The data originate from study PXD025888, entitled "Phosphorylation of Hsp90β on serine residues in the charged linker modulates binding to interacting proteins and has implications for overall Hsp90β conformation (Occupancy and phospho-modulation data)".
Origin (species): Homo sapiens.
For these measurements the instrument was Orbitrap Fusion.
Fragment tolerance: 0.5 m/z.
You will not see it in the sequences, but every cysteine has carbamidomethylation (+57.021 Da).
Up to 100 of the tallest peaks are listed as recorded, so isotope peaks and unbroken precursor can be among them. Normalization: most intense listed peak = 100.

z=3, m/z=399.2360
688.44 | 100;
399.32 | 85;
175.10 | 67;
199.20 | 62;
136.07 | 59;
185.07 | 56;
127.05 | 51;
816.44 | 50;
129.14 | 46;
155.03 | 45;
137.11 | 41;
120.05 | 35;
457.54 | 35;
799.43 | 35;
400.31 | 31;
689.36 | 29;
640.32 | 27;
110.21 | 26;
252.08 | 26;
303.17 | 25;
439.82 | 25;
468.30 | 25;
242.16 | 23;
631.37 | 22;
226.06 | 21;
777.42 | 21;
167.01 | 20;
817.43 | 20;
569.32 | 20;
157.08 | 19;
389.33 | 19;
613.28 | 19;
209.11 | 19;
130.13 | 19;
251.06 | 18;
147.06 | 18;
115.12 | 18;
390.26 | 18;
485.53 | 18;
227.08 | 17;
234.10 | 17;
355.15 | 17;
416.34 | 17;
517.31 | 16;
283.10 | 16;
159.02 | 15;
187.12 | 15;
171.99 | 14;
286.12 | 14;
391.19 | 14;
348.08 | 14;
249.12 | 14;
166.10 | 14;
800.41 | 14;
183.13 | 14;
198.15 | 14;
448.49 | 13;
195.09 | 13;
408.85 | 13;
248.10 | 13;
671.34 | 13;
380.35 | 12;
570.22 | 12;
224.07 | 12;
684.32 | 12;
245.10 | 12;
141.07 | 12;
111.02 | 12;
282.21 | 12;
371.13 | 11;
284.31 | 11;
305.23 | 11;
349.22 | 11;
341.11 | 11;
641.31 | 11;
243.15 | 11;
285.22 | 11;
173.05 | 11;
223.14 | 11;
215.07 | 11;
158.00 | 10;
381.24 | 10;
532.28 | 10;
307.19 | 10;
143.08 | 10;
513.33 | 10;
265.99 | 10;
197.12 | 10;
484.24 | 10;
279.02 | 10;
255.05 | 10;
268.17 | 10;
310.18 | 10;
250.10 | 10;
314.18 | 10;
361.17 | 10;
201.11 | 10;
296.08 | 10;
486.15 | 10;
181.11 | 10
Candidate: APLHHATLLGR(+10.01) (99%)
Formula: C47[13C]6H88N14[15N]4O13 | Calculated monoisotopic mass: 1194.6861 Da | Error: +0.1 ppm | Observed mass: 1194.686 Da | Order taken from the database: A1-L3
Annotated peaks: a2 (141.07) | y1 (185.07) | y2 (242.16) | b3 (282.21) | b6(2+) (314.18) | y3 (355.15) | y7(2+) (389.33) | y8(2+) (457.54) | y4 (468.30) | y5 (569.32) | y6 (640.32) | y6 iso1 (641.31) | y7 (777.42)